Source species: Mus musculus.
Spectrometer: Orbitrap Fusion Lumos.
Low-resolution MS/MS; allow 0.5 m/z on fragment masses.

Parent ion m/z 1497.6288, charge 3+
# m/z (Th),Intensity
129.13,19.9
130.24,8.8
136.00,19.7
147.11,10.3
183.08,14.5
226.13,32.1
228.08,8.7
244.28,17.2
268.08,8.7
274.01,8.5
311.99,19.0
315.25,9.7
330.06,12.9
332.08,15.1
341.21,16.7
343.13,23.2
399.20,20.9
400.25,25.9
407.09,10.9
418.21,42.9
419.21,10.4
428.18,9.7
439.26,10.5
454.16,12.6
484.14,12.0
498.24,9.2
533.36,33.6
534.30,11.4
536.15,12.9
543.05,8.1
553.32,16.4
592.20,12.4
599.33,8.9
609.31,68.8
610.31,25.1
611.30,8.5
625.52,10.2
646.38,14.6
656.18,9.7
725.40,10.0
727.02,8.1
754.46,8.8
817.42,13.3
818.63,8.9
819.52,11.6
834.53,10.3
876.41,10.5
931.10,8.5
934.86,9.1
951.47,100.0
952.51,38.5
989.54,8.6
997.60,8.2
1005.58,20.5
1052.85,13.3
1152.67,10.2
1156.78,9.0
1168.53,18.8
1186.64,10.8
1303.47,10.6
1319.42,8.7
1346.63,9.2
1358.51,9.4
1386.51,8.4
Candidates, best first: no reliable match
Neutral mass: 4489.865 Da